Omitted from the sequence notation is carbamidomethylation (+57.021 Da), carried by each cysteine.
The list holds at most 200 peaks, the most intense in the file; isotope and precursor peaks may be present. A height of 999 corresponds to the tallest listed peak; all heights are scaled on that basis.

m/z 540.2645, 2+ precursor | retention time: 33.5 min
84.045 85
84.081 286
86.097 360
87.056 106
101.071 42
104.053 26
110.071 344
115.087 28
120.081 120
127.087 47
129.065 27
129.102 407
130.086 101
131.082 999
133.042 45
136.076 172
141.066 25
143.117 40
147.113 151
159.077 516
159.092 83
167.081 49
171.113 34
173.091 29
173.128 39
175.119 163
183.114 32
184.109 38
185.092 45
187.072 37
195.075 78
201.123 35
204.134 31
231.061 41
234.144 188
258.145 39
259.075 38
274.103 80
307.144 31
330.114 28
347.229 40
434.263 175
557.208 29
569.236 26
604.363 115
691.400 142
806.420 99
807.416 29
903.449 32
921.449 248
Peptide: SADDSGLSLSK
Est. probability: 99%
Not ruled out: nothing close
PTMs: none; Share of listed intensity explained: 71%; Bond coverage: 8 of 10; Source protein: Dolichyl-diphosphooligosaccharide--protein glycosyltransferase 48 kDa subunit (DPMN_119533, A0A9D4GLX7); Location: 58-68; Protein's organism: Dreissena polymorpha; Precursor neutral mass: 1078.514 Da; Residues whose order the peaks leave open: S1-A2, G6-L7
Annotated peaks: 147.113 y(1)+, 234.144 y(2)+, 347.229 y(3)+, 434.263 y(4)+, 604.363 y(6)+, 691.400 y(7)+, 806.420 y(8)+, 921.449 y(9)+, 159.077 b(2)+, 274.103 b(3)+, 129.102 y(1)-H2O+, 130.086 y(1)-NH3+, 903.449 y(9)-H2O+, 141.066 b(2)-H2O+, 131.082 a(2)+, 143.117 GL-CO internal, 171.113 GL internal, 173.128 LS-CO internal, 183.114 LS-H2O internal, 187.072 AD internal, 201.123 LS internal, 231.061 DD internal, 258.145 SGL internal, 84.081 Imm-K-NH3, 86.097 Imm-L/I

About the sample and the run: Biological source: Dreissena polymorpha. Digested with trypsin. Acquisition instrument: Q Exactive HF.